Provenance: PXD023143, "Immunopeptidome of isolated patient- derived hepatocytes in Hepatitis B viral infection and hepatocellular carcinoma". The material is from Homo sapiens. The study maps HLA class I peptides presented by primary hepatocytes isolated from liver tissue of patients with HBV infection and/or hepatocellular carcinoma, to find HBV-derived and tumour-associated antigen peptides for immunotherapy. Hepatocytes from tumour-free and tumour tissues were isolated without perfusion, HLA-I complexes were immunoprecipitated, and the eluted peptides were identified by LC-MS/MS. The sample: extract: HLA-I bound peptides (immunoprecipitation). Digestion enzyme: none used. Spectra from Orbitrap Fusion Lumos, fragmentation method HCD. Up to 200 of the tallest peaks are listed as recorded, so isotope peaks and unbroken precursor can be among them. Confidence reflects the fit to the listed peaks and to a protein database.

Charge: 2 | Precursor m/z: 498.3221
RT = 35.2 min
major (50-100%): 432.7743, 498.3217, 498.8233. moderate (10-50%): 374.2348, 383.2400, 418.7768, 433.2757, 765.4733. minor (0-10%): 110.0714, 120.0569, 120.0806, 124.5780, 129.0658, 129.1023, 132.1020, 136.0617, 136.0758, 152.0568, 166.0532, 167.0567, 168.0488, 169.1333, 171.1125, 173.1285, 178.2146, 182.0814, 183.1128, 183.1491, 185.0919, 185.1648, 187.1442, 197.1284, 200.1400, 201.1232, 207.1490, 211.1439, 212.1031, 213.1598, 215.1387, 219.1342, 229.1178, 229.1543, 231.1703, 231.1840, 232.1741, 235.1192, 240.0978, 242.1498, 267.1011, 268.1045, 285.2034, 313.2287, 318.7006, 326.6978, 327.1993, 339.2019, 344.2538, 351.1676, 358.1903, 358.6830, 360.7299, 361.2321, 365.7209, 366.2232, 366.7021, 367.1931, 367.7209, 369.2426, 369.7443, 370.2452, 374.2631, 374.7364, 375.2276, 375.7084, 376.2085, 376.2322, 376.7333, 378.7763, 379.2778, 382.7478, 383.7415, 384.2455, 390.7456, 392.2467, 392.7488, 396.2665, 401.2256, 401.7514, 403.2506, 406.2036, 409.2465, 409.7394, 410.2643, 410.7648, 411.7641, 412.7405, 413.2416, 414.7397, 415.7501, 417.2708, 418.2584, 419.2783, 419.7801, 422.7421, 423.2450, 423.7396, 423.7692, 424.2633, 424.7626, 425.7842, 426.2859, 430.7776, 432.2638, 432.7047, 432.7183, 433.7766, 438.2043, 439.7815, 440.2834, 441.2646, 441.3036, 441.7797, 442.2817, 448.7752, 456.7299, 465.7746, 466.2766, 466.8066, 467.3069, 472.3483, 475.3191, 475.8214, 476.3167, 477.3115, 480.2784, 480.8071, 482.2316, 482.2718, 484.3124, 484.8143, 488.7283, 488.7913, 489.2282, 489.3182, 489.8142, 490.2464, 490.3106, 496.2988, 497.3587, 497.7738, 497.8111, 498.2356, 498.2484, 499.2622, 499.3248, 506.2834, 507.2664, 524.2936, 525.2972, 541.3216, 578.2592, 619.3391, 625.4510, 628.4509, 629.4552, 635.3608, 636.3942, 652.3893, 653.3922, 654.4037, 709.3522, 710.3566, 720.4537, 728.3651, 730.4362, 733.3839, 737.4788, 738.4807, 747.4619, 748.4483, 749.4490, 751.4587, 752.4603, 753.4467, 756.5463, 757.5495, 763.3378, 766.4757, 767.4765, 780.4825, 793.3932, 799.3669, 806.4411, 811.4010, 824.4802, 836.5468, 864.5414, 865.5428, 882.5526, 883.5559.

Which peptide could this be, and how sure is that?
(pyro)-QQKRKIVL
Match confidence: 99%
Runners-up: none

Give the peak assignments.
y1+ (132.1020) | a2+ (212.1031) | y2-H2O+ (213.1598) | y2+ (231.1703) | y2+ isotope (232.1741) | b2+ (240.0978) | internal KR (285.2034) | b5++ (326.6978) | b5++ isotope (327.1993) | y3+ (344.2538) | b3-NH3+ (351.1676) | b6-H2O++ (374.2348) | b6-H2O++ isotope (374.7364) | y6++ (378.7763) | y6++ isotope (379.2778) | b6++ (383.2400) | b6++ isotope (383.7415) | b6++ 2nd isotope (384.2455) | b7-H2O++ (423.7692) | b7-NH3++ (424.2633) | b7-NH3++ isotope (424.7626) | b7++ (432.7743) | b7++ isotope (433.2757) | b7++ 2nd isotope (433.7766) | y4+ (472.3483) | prec-H2O++ (489.3182) | a4+ (496.2988) | internal RKIV (497.3587) | prec++ (498.3217) | prec++ isotope (498.8233) | prec++ 2nd isotope (499.3248) | b4-H2O+ (506.2834) | b4-NH3+ (507.2664) | b4+ (524.2936) | b4+ isotope (525.2972) | y5+ (628.4509) | y5+ isotope (629.4552) | b5-NH3+ (635.3608) | b5+ (652.3893) | b5+ isotope (653.3922) | a6+ (737.4788) | a6+ isotope (738.4807) | b6-H2O+ (747.4619) | b6-NH3+ (748.4483) | b6-NH3+ isotope (749.4490) | y6+ (756.5463) | y6+ isotope (757.5495) | b6+ (765.4733) | b6+ isotope (766.4757) | b6+ 2nd isotope (767.4765) | a7+ (836.5468) | b7+ (864.5414) | b7+ isotope (865.5428)

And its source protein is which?
Complement factor B (CFB, P00751), residues 256 to 263.